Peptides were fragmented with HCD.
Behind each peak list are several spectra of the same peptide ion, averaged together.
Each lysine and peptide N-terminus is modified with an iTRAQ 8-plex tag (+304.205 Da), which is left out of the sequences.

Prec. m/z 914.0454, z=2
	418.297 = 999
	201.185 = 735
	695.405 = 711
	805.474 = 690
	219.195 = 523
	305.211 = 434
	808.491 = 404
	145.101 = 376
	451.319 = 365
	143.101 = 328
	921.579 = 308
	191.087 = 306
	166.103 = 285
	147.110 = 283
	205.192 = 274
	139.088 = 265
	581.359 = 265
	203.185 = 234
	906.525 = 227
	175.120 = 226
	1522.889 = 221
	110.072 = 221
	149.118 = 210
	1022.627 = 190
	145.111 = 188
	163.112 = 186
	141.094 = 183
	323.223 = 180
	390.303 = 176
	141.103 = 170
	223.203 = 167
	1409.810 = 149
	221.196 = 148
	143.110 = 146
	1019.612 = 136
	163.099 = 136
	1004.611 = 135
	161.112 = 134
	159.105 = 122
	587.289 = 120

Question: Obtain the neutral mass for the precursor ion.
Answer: Neutral mass = 2 × (m/z − 1.00728) = 1826.076 Da.

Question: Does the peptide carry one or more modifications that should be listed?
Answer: No reportable modification.

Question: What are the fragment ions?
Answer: 305.211 (whole tag) | 390.303 (a1) | 418.297 (b1) | 451.319 (y1) | 581.359 (b2) | 695.405 (b3) | 805.474 (y4) | 808.491 (b4) | 906.525 (y5) | 921.579 (b5) | 1004.611 (b6-18) | 1019.612 (y6) | 1022.627 (b6) | 1409.810 (y9)

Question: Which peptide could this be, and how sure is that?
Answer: IYNILTPEQK
Certainty: 99%

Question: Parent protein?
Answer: Periplasmic chaperone Spy (spy, P77754), residues 126 to 135.

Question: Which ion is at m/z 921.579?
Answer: The identity of the m/z 921.579 peak is b5: the first 5 residues (IYNIL), charge 1+.

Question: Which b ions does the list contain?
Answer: b1, b2, b3, b4, b5 and b6.

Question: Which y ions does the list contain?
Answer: y1, y4, y5, y6 and y9.